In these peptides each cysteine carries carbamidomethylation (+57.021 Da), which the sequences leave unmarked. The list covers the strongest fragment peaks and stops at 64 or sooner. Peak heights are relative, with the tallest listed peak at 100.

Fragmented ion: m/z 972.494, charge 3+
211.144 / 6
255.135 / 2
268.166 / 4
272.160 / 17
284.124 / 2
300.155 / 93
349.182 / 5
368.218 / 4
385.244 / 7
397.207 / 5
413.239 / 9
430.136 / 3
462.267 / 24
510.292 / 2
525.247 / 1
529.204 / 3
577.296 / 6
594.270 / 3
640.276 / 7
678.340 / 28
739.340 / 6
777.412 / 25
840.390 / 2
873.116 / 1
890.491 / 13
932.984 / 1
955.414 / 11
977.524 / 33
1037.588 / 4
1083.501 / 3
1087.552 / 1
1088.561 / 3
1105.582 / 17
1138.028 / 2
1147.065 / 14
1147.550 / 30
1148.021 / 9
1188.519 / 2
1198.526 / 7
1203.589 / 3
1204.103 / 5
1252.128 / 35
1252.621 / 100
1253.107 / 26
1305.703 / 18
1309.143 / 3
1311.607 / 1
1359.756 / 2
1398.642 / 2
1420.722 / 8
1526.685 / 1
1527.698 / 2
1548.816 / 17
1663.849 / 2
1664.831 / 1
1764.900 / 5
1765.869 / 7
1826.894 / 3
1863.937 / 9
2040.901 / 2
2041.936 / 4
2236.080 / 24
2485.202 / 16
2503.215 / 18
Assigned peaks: y3 = 349.182 | y4 = 462.267 | y5 = 577.296 | y6 = 678.340 | y7 = 777.412 | y8 = 890.491 | y9 = 977.524 | y10 = 1105.582 | y12 = 1305.703 | y13 = 1420.722 | y14 = 1548.816 | y15 = 1663.849 | y16 = 1764.900 | y17 = 1863.937 | y20 = 2236.080 | y21++ = 1147.065 | y22++ = 1203.589 | y23 = 2503.215 | y23++ = 1252.128 | b3 = 300.155 | b4 = 413.239 | b5 = 510.292 | b12 = 1252.621 | y10-NH3 = 1088.561 | y21-H2O++ = 1138.028 | y23-H2O = 2485.202 | b16-H2O++ = 840.390 | a3 = 272.160 | a4 = 385.244 | int. IP = 211.144 | int. PIG = 268.166 | int. GPCD = 430.136 | int. PIGPC = 525.247 | int. PIGPCD = 640.276
Top candidate: GEIIPIGPCDVTDKDSLQSLVTDLSSR
Estimated probability: 99%
Mods: only the fixed ones
Formula: C123H207N33O46S
Monoisotopic mass: 2914.4594 Da
Matched intensity: 79%
Backbone bonds with an ion: 19 of 26
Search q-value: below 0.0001
Residues the ladder does not order: G1-I3, P8-D10, S16-L17, S25-R27

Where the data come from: Sample from Sordaria macrospora. The sample: strain: R19027 (wild type); genotype: wild type; genome: PRJNA391581; material: mycelium; time: 7 days; medium: BMM liquid medium; method: trypsin digestion, pH 8. The peptides come from proteins digested with trypsin.